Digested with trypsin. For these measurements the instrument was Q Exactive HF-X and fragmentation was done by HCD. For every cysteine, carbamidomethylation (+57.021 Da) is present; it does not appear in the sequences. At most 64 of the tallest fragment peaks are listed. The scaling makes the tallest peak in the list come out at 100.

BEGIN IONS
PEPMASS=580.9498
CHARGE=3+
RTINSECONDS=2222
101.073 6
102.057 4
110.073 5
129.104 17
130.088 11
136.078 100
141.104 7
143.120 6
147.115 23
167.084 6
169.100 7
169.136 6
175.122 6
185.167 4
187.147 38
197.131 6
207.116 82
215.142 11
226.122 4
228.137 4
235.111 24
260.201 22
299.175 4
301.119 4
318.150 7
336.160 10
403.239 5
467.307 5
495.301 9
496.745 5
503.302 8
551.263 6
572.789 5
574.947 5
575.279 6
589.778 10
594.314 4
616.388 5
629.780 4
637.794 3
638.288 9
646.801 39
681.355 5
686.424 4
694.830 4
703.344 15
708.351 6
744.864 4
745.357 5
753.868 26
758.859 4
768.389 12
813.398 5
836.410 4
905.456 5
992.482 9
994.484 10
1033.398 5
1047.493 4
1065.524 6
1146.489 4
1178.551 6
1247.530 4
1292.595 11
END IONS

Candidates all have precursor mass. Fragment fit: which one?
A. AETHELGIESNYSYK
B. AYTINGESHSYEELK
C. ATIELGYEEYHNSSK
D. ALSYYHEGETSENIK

B fits best.

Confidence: 99%
Explained peaks: 102.057 is E immonium | 110.073 is H immonium | 129.104 is y1-18 | 130.088 is y1-17 | 136.078 is Y immonium | 147.115 is y1 | 187.147 is TI-28 internal | 197.131 is TI-18 internal | 207.116 is a2 | 215.142 is TI internal | 228.137 is IN internal | 235.111 is b2 | 260.201 is y2 | 301.119 is NGE internal | 318.150 is b3-18 | 336.160 is b3 | 496.745 is y8^2 | 574.947 is p-18^3 | 575.279 is p-17^3 | 589.778 is y10^2 | 637.794 is y11-18^2 | 638.288 is y11-17^2 | 646.801 is y11^2 | 681.355 is y5 | 694.830 is y12-17^2 | 703.344 is y12^2 | 744.864 is y13-18^2 | 745.357 is y13-17^2 | 753.868 is y13^2 | 768.389 is y6 | 905.456 is y7 | 992.482 is y8 | 1178.551 is y10 | 1292.595 is y11